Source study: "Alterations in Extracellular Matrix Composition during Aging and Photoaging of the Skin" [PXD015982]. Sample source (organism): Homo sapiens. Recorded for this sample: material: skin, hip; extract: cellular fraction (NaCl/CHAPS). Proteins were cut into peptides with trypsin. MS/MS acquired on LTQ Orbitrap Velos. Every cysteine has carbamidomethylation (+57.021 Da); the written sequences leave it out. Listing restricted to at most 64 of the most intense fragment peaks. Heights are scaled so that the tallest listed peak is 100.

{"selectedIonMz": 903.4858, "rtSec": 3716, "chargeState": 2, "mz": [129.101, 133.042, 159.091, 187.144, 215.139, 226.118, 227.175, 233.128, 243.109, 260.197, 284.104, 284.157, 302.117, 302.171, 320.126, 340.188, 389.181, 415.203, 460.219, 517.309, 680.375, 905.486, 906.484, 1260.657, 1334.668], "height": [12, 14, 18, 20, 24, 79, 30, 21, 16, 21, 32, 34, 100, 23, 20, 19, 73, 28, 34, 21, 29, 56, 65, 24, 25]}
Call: MSTLLINQPQYAWLK, probable
Elemental formula: C84H132N20O22S
Theoretical neutral mass: 1804.9546 Da
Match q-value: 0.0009
Protein match: Alpha-aminoadipic semialdehyde dehydrogenase (ALDH7A1, P49419)
Location: 29-43
Organism: Homo sapiens
Neutral mass: 1804.957 Da
Order not fixed by the main ion series: M1-T3, I6-Q8, P9-Q10, A12-W13, L14-K15
Assignments: 129.101 (y1-H2O), 159.091 (immonium W), 260.197 (y2), 284.157 (internal-STL-H2O), 302.117 (b3-H2O), 302.171 (internal-STL), 320.126 (b3), 389.181 (internal-PQY), 415.203 (b4-H2O), 460.219 (internal-PQYA), 517.309 (y4), 680.375 (y5), 905.486 (y7), 1260.657 (y10)